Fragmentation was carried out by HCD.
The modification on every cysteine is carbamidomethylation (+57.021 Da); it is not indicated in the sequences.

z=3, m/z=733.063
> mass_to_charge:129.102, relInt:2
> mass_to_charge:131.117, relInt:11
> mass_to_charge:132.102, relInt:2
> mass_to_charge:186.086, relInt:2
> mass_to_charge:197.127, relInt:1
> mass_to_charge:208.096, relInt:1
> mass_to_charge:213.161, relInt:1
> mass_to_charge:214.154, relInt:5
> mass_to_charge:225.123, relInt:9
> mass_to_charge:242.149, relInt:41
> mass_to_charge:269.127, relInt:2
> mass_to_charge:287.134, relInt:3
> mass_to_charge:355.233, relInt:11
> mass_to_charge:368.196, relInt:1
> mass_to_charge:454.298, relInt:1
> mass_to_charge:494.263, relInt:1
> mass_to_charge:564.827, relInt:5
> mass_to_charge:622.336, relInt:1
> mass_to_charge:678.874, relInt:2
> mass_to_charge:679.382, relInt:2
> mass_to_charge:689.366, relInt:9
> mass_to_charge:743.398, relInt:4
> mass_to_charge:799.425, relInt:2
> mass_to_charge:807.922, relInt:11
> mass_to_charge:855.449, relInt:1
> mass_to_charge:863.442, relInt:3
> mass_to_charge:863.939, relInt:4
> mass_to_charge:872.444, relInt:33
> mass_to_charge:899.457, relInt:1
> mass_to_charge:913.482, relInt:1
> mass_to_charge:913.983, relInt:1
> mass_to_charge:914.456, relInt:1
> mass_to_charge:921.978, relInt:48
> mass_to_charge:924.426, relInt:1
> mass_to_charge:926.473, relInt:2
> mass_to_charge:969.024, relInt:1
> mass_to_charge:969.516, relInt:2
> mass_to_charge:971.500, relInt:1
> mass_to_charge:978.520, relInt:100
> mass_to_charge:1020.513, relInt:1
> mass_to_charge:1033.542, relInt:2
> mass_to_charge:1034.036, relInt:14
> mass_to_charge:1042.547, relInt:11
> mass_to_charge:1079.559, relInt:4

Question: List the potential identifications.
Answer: IQLVEEELDRAQERLATAL
Probability correct: 0.99

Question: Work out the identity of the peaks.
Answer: y17++ at 978.520, y16++ at 921.978, b2 at 242.149, y15++ at 872.444, y18-NH3++ at 1034.036, b3 at 355.233, y18++ at 1042.547, y14++ at 807.922, b2-NH3 at 225.123, y10++ at 564.827, a2 at 214.154, y13++ at 743.398, y15-NH3++ at 863.939, y15-H2O++ at 863.442, b18++ at 1033.542, y1 at 132.102, y12++ iso1 at 679.382, y12++ at 678.874, y17-H2O++ at 969.516, b14++ at 855.449, y11++ at 622.336, b4 at 454.298, internal-LV at 213.161

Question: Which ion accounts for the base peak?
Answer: m/z 978.520 is labelled y17++, which refers to the last 17 residues (LVEEELDRAQERLATAL), charge 2+.

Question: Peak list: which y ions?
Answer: y1, y10, y11, y12, y13, y14, y15, y16, y17 and y18.

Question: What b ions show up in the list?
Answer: b2, b3, b4, b14 and b18.